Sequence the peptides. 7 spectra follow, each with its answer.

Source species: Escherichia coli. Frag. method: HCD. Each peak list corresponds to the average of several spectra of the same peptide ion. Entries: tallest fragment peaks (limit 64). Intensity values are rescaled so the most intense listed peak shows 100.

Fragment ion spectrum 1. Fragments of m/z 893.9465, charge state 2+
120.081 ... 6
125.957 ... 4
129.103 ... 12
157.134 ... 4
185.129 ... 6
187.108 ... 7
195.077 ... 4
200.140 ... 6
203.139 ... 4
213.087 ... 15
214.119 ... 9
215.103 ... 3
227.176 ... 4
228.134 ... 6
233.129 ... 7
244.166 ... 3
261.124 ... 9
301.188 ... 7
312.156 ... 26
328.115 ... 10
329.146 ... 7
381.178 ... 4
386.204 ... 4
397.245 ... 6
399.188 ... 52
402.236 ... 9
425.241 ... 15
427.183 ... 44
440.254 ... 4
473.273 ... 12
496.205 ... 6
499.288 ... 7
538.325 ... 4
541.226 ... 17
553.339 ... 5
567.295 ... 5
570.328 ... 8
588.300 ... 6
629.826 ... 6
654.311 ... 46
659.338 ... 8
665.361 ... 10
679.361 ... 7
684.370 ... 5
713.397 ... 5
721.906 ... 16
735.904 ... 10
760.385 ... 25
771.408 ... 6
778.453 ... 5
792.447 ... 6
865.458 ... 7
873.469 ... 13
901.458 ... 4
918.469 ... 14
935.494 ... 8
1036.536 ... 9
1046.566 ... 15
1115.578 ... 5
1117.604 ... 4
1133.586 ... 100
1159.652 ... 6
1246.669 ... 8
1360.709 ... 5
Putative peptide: Q[-17.0265]TDVNLPYITADATGPK 0.99
Formula: C79H123N19O28 | Cleavages seen: 14 of 16 | Taxon: Escherichia coli
Fragment ions: 129.103 = y1-H2O, 187.108 = DV-CO internal, 195.077 = b2-H2O, 200.140 = NL-CO internal, 213.087 = b2, 214.119 = VN internal, 215.103 = DV internal, 228.134 = NL internal, 233.129 = PY-CO internal, 244.166 = y2, 261.124 = PY internal, 301.188 = y3, 328.115 = b3, 329.146 = DVN internal, 399.188 = a4, 402.236 = y4, 427.183 = b4, 473.273 = y5, 541.226 = b5, 567.295 = y11 2+, 588.300 = y6, 654.311 = b6, 659.338 = y7, 760.385 = y8, 873.469 = y9, 1036.536 = y10, 1115.578 = y11-H2O, 1133.586 = y11, 1246.669 = y12, 1360.709 = y13

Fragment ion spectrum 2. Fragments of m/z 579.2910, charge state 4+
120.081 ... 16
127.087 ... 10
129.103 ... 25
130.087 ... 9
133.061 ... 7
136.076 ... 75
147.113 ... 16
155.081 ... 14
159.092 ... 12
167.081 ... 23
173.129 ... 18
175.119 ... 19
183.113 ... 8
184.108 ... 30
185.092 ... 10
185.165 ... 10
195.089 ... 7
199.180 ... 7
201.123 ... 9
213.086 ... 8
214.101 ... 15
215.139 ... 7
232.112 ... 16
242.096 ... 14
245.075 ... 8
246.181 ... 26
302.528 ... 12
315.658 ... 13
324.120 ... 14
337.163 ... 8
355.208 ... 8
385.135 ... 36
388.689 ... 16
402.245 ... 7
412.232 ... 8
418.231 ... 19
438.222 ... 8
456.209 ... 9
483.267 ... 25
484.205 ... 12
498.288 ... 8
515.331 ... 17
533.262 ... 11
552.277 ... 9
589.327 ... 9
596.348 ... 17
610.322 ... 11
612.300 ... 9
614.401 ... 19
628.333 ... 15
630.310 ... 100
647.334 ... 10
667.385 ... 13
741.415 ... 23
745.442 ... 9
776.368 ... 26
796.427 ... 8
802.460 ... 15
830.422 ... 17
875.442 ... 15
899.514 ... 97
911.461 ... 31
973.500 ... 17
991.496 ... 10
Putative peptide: PNHLGQEVIDNSVDEALAGHAK 0.99
Formula: C98H156N30O35 | Cleavages seen: 12 of 21 | Taxon: Escherichia coli
Fragment ions: 129.103 = y1-H2O, 130.087 = y1-NH3, 147.113 = y1, 184.108 = a2, 201.123 = y2-NH3, 315.658 = b6-NH3 2+, 337.163 = AGHA internal, 355.208 = y3, 388.689 = b7 2+, 412.232 = y4, 438.222 = b8 2+, 483.267 = y5, 552.277 = b10 2+, 596.348 = y6, 630.310 = b6-NH3, 647.334 = b6, 667.385 = y7, 776.368 = b7, 796.427 = y8, 875.442 = b8, 911.461 = y9

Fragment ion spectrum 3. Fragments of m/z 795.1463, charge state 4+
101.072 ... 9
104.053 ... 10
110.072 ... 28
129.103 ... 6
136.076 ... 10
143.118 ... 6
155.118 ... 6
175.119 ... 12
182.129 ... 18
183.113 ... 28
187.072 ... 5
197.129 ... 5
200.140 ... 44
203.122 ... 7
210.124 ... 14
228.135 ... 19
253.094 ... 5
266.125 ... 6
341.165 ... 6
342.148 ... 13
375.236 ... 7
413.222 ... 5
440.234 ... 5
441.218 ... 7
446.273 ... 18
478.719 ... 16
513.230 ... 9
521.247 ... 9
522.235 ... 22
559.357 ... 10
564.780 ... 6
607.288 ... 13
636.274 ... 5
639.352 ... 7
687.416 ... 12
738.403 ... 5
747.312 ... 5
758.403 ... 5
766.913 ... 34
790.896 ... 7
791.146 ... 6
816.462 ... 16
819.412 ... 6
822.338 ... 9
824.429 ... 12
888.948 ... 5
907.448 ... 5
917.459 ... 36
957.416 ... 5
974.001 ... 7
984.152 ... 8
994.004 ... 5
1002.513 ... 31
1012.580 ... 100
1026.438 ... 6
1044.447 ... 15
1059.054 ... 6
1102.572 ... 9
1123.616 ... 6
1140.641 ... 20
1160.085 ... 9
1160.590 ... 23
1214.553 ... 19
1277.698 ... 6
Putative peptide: QVMVYTHDSIGLGEDGPTHQPVEQIASLR 0.99
Formula: C137H217N39O46S | Cleavages seen: 22 of 28
Fragment ions: 101.072 = a1, 104.053 = Imm-M, 110.072 = Imm-H, 136.076 = Imm-Y, 175.119 = y1, 187.072 = GE internal, 197.129 = PV internal, 200.140 = a2, 210.124 = b2-H2O, 228.135 = b2, 253.094 = HD internal, 266.125 = HQ internal, 341.165 = b3-H2O, 342.148 = b3-NH3, 375.236 = y3, 440.234 = b4-H2O, 441.218 = b4-NH3, 446.273 = y4, 478.719 = b8-H2O 2+, 522.235 = b9-H2O 2+, 559.357 = y5, 607.288 = b11-H2O 2+, 639.352 = y11 2+, 687.416 = y6, 738.403 = y13 2+, 758.403 = y14-NH3 2+, 766.913 = y14 2+, 790.896 = prec-NH3 4+, 791.146 = prec-NH3 4+ 13C, 816.462 = y7, 819.412 = y23 3+, 824.429 = y15 2+, 888.948 = y16 2+, 907.448 = y25 3+, 917.459 = y17 2+, 957.416 = b8-NH3, 974.001 = y18 2+, 984.152 = y27 3+, 994.004 = y19-NH3 2+, 1002.513 = y19 2+, 1012.580 = y9, 1044.447 = b9-NH3, 1059.054 = y20 2+, 1102.572 = y21 2+, 1123.616 = y10-NH3, 1140.641 = y10, 1160.085 = y22 2+, 1160.590 = y22 2+ 13C, 1214.553 = b11-NH3, 1277.698 = y11

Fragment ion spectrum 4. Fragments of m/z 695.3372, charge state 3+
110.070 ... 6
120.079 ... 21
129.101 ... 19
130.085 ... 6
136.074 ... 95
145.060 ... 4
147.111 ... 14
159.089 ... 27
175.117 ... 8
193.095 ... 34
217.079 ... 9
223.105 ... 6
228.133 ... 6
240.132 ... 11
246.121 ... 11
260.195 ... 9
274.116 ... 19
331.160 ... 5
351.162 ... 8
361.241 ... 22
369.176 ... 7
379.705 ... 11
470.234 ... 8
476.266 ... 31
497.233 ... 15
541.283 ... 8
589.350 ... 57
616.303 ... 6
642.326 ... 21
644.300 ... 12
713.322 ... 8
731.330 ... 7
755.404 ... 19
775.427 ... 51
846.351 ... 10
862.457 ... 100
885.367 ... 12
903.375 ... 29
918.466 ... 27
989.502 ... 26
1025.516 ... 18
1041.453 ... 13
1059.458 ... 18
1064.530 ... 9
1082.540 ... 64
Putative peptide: Q[-17.0265]KEQFSDGVGYSWIDTLK 0.99
Formula: C95H138N22O31 | Cleavages seen: 16 of 17 | Taxon: Escherichia coli
Fragment ions: 120.079 = Imm-F, 129.101 = y1-H2O, 130.085 = y1-NH3, 136.074 = Imm-Y, 147.111 = y1, 159.089 = Imm-W, 217.079 = DT internal, 223.105 = b2-NH3, 240.132 = b2, 246.121 = SW-CO internal, 260.195 = y2, 274.116 = SW internal, 351.162 = b3-H2O, 361.241 = y3, 369.176 = b3, 379.705 = y6-NH3 2+, 476.266 = y4, 497.233 = b4, 589.350 = y5, 616.303 = a5, 644.300 = b5, 713.322 = b6-H2O, 731.330 = b6, 775.427 = y6, 846.351 = b7, 862.457 = y7, 885.367 = b8-H2O, 903.375 = b8, 1025.516 = y8, 1041.453 = b10-H2O, 1059.458 = b10, 1064.530 = y9-H2O, 1082.540 = y9

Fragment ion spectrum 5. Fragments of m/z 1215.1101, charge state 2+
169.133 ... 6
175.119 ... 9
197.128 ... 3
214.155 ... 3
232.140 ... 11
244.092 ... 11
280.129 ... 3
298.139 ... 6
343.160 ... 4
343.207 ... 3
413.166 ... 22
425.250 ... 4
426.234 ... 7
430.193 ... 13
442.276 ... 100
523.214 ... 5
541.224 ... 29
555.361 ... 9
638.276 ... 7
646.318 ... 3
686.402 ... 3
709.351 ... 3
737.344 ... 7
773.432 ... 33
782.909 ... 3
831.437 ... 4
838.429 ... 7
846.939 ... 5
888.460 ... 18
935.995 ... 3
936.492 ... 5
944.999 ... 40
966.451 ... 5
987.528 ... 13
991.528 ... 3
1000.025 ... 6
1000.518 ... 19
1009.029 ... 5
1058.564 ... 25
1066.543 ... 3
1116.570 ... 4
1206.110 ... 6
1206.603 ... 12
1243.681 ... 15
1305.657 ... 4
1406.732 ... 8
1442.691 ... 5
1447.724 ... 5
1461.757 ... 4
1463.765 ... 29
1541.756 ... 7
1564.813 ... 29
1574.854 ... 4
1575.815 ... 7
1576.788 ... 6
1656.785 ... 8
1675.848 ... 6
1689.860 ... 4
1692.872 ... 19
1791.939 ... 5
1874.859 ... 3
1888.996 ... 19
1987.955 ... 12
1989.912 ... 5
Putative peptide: Q[-17.0265]SVDQPVQTGYKAVDSMIPIGRG 0.90
Formula: C105H169N29O35S | Cleavages seen: 10 of 22 | Taxon: Escherichia coli
Fragment ions: 169.133 = PV-CO internal, 197.128 = PV internal, 232.140 = y2, 244.092 = DQ internal, 280.129 = b3-H2O, 298.139 = b3, 343.160 = VDQ internal, 413.166 = b4, 426.234 = PVQT internal, 430.193 = SVDQ internal, 523.214 = b5-H2O, 541.224 = b5, 638.276 = b6, 646.318 = PVQTGY internal, 709.351 = a7, 737.344 = b7, 782.909 = y15 2+, 838.429 = y16-NH3 2+, 846.939 = y16 2+, 935.995 = y18-H2O 2+, 936.492 = y18-NH3 2+, 944.999 = y18 2+, 966.451 = b9, 1000.025 = y19-H2O 2+, 1000.518 = y19-NH3 2+, 1009.029 = y19 2+, 1066.543 = y20 2+, 1206.110 = prec-H2O 2+, 1206.603 = prec-NH3 2+, 1243.681 = y12, 1406.732 = y13, 1463.765 = y14, 1564.813 = y15, 1675.848 = y16-NH3, 1692.872 = y16, 1791.939 = y17, 1888.996 = y18

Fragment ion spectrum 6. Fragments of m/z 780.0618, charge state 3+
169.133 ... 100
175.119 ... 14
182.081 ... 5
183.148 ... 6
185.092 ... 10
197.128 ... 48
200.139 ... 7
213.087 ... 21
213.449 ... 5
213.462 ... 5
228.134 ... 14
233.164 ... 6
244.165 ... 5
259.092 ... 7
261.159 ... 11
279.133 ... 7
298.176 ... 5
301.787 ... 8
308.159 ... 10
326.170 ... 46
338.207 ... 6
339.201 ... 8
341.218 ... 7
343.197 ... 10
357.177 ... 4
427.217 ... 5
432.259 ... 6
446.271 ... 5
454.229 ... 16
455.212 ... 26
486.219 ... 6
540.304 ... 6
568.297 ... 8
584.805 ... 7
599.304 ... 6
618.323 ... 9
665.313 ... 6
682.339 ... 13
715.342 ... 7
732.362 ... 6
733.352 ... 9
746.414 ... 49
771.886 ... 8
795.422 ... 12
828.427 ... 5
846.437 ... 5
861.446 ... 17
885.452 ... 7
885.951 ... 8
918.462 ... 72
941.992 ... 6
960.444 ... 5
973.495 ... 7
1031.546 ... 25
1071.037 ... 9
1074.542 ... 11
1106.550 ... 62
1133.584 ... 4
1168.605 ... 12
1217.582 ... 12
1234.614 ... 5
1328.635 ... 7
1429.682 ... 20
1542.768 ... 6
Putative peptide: PVEELN[+0.9840]IITC[+57.0215]HLGN[+0.9840]GGSVSAIR 0.99
Formula: C99H164N28O35S | Cleavages seen: 15 of 21 | Taxon: Escherichia coli
Fragment ions: 169.133 = a2, 175.119 = y1, 197.128 = b2, 259.092 = EE internal, 298.176 = a3, 308.159 = b3-H2O, 326.170 = b3, 427.217 = a4, 446.271 = y4, 455.212 = b4, 540.304 = a5, 568.297 = b5, 584.805 = y12 2+, 665.313 = b6-H2O, 715.342 = y14 2+, 746.414 = y8, 771.886 = y15 2+, 828.427 = y16 2+, 861.446 = y9, 918.462 = y10, 1031.546 = y11, 1168.605 = y12, 1328.635 = y13, 1429.682 = y14, 1542.768 = y15

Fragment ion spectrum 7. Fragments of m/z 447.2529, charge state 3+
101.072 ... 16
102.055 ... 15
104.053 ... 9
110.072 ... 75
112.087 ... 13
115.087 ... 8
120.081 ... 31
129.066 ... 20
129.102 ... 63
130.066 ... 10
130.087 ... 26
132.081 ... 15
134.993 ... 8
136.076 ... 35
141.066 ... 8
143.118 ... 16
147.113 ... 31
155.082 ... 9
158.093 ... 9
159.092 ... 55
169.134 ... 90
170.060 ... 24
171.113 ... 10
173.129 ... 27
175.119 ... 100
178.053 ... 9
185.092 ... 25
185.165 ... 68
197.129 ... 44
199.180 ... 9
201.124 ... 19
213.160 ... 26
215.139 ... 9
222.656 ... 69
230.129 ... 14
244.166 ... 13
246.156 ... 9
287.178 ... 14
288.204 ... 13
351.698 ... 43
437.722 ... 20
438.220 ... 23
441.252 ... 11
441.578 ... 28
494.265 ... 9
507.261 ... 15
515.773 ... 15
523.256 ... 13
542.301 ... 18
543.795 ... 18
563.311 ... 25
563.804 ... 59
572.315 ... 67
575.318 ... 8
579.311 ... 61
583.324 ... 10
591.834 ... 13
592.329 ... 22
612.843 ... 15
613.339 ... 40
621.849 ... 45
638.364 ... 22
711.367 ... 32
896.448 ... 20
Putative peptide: PVIGRDEEIRR 0.99
Formula: C56H98N20O18 | Cleavages seen: 7 of 10 | Taxon: Escherichia coli
Fragment ions: 102.055 = Imm-E, 112.087 = Imm-R-NH3, 143.118 = IG-CO internal, 158.093 = y1-NH3, 169.134 = a2, 171.113 = IG internal, 175.119 = y1, 185.165 = VI-CO internal, 197.129 = b2, 213.160 = VI internal, 222.656 = y3 2+, 287.178 = y4 2+, 351.698 = y5 2+, 441.252 = prec-H2O 3+, 441.578 = prec-NH3 3+, 507.261 = y8-NH3 2+, 515.773 = y8 2+, 563.311 = y9-H2O 2+, 563.804 = y9-NH3 2+, 572.315 = y9 2+, 583.324 = b10 2+, 612.843 = y10-H2O 2+, 613.339 = y10-NH3 2+, 621.849 = y10 2+, 638.364 = b6, 896.448 = b8